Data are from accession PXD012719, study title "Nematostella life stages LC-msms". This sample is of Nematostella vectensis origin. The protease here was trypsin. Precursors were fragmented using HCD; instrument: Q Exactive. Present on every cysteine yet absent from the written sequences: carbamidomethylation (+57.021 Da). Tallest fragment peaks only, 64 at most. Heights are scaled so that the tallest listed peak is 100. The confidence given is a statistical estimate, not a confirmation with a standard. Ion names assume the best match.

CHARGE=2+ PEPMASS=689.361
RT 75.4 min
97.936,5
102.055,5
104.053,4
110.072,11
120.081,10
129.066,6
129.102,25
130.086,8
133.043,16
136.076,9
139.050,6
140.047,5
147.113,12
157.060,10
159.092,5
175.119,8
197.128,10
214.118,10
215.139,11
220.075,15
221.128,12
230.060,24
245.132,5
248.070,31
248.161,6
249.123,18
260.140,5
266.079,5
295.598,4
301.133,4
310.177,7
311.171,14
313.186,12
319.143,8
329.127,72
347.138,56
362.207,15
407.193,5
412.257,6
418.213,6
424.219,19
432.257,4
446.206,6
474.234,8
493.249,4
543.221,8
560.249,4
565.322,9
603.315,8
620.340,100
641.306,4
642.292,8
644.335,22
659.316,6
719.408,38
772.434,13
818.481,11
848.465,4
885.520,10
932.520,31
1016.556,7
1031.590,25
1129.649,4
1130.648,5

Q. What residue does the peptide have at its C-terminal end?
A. Lysine, symbol K.

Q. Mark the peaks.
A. 147.113 = y1; 310.177 = y2; 424.219 = y3; 620.340 = y5; 719.408 = y6; 818.481 = y7; 932.520 = y8; 1031.590 = y9; 1130.648 = y10; 248.070 = b2; 347.138 = b3; 446.206 = b4; 560.249 = b5; 659.316 = b6; 129.102 = y1-H2O; 130.086 = y1-NH3; 407.193 = y3-NH3; 603.315 = y5-NH3; 230.060 = b2-H2O; 329.127 = b3-H2O; 543.221 = b5-NH3; 641.306 = b6-H2O; 642.292 = b6-NH3; 133.043 = a1; 220.075 = a2; 319.143 = a3; 418.213 = a4; 197.128 = internal VP; 214.118 = internal VN; 311.171 = internal PVN; 313.186 = internal VVN; 412.257 = internal VVNV; 474.234 = internal PVNY; 136.076 = imm Y

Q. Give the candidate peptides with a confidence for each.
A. CSVVNVVPVNYK
Est. probability: 0.99

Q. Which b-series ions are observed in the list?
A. b2, b3, b4, b5 and b6.

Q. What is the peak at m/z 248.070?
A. The ion observed at m/z 248.070 is b2. It represents the first 2 residues (CS), charge 1+.